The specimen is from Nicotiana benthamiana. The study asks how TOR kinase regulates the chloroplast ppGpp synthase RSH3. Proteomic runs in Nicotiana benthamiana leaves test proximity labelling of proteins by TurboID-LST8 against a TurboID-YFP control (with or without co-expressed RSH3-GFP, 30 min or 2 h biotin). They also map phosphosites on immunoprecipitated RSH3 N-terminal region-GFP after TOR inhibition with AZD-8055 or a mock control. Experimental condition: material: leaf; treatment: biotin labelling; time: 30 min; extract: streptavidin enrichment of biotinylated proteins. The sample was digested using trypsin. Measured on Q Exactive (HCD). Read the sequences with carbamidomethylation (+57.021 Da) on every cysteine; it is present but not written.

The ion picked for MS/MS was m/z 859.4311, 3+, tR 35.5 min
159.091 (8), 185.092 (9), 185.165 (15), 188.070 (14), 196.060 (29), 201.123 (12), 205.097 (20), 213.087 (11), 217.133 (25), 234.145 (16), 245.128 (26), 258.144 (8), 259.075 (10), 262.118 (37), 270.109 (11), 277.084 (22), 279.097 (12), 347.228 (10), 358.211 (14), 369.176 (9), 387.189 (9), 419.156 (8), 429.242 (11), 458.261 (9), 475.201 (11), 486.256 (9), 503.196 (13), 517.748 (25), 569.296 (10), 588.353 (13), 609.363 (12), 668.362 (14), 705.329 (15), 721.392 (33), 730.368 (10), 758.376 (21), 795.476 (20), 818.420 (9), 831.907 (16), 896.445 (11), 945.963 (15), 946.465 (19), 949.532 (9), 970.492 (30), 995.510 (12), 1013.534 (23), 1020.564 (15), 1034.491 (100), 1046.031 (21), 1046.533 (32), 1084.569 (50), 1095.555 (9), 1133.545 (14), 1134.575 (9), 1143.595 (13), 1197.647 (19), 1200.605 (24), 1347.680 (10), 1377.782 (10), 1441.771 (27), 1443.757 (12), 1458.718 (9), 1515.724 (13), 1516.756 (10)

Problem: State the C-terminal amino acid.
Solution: That is lysine (K).

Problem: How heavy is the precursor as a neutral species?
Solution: Taking the proton mass 1.00728 off the m/z and then multiplying by 3 gives 2575.271 Da.

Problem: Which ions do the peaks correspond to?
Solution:
  1034.491 y9
  1046.533 y19^2 iso1
  970.492 y9-64
  517.748 y9^2
  758.376 y14^2
  1046.031 y19^2
  946.465 y17^2 iso1
  831.907 y15^2
  945.963 y17^2
  1133.545 y10
  668.362 b7-18
  1515.724 y14
  588.353 y5
  1443.757 b14
  995.510 y18^2
  270.109 internal GPD
  896.445 y16^2
  569.296 b6-18
  458.261 a5
  486.256 b5
  387.189 b4
  1095.555 y20^2
  1458.718 y13
  369.176 b4-18
  258.144 b3

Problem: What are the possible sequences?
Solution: LGSEVTVVEFGPDIVPSM[Oxidation]DGEVRK (fairly confident, 90%)
Probable co-eluting peptide: EM[Oxidation]PFIASM[Oxidation]GIYVISK [z=2] - y2 234.145, b2 277.084, y3 347.228, y5 609.363, b6 705.329, y9 1013.534, y10 1084.569, y11 1197.647, y13 1441.771